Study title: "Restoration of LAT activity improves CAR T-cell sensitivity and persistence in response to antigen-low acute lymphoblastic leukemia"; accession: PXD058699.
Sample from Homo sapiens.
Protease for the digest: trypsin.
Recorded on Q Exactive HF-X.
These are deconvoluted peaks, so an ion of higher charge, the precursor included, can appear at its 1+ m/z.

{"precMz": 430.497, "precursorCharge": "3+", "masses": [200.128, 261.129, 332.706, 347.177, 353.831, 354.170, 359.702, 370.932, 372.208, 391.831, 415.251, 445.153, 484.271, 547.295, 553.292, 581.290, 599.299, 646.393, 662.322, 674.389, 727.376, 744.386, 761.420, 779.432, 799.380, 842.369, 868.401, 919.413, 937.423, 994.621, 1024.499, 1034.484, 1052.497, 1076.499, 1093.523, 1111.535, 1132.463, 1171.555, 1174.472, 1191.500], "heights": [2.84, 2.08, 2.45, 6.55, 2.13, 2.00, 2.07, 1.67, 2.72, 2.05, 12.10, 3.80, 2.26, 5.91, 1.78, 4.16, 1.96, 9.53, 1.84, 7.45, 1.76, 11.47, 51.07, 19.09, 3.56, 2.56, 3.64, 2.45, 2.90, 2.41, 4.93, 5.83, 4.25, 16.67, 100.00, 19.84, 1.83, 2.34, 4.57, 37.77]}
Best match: S(ph)RS(ph)HDRSER, probability 90%
Modified residues: phosphorylation on S1 and phosphorylation on S3 | Formula: C42H74N20O23P2 | Calculated mass: 1288.4711 Da | Intensity explained: 5% | Backbone bonds with an ion: 3 of 8 | Source protein: Luc7-like protein 3 (LUC7L3, O95232) | Residues: 333-341 | Neutral mass: 1288.469 Da
Fragment annotation: 547.295: y4, 1024.499: y8-H3PO4, 868.401: y7-H3PO4, 799.380: y6, 662.322: y5